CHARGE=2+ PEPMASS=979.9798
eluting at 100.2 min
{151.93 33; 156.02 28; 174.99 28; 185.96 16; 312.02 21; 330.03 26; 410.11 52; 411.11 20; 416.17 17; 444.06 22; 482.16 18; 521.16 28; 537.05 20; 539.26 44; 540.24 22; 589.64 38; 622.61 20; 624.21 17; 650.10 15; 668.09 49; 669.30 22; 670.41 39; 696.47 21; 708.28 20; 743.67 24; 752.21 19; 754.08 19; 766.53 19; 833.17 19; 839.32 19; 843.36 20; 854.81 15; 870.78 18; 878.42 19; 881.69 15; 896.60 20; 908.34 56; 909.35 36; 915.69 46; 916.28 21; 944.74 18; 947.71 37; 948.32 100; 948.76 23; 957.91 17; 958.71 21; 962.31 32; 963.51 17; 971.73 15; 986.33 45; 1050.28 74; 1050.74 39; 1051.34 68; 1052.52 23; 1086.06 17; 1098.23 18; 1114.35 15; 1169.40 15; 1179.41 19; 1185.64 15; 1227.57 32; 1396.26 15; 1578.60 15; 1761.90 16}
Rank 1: (pyro)-QLNAEELKAAGVSEDM(ox)VR
P(correct): 0.99
Molecular formula: C81H135N23O31S | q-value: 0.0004 | Species: Cupriavidus necator | Observed mass: 1957.945 Da | Residues the ladder does not order: Q1-A4, G11-V12, S13-M16
Annotation:
{151.93 33 [unknown]; 156.02 28 [unknown]; 174.99 28 [y_1]; 185.96 16 [unknown]; 312.02 21 [unknown]; 330.03 26 [unknown]; 410.11 52 [b_4]; 411.11 20 [b_4 isotope]; 416.17 17 [unknown]; 444.06 22 [unknown]; 482.16 18 [unknown]; 521.16 28 [b_5-H2O]; 537.05 20 [unknown]; 539.26 44 [b_5]; 540.24 22 [unknown]; 589.64 38 [y_11++]; 622.61 20 [unknown]; 624.21 17 [unknown]; 650.10 15 [b_6-H2O]; 668.09 49 [b_6]; 669.30 22 [unknown]; 670.41 39 [unknown]; 696.47 21 [unknown]; 708.28 20 [unknown]; 743.67 24 [unknown]; 752.21 19 [y_6]; 754.08 19 [unknown]; 766.53 19 [unknown]; 833.17 19 [unknown]; 839.32 19 [unknown]; 843.36 20 [b_16++]; 854.81 15 [unknown]; 870.78 18 [unknown]; 878.42 19 [unknown]; 881.69 15 [unknown]; 896.60 20 [unknown]; 908.34 56 [y_8]; 909.35 36 [unknown]; 915.69 46 [unknown]; 916.28 21 [unknown]; 944.74 18 [unknown]; 947.71 37 [unknown]; 948.32 100 [unknown]; 948.76 23 [unknown]; 957.91 17 [unknown]; 958.71 21 [unknown]; 962.31 32 [b_9-H2O or y_9-NH3]; 963.51 17 [unknown]; 971.73 15 [unknown]; 986.33 45 [unknown]; 1050.28 74 [y_10]; 1050.74 39 [unknown]; 1051.34 68 [unknown]; 1052.52 23 [unknown]; 1086.06 17 [unknown]; 1098.23 18 [unknown]; 1114.35 15 [unknown]; 1169.40 15 [unknown]; 1179.41 19 [unknown]; 1185.64 15 [unknown]; 1227.57 32 [unknown]; 1396.26 15 [unknown]; 1578.60 15 [unknown]; 1761.90 16 [unknown]}

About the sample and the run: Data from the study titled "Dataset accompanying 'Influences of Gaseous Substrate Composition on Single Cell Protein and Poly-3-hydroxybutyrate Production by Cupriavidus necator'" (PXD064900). Sample origin: Cupriavidus necator H16. Conditions of this sample: strain: H16 (ATCC 17699); material: cell pellet; medium: defined minimal medium DSM 55 modified. Proteins were proteolysed with trypsin. The measurements were made on Orbitrap Fusion Lumos. Expect fragment mass errors of up to 0.5 m/z.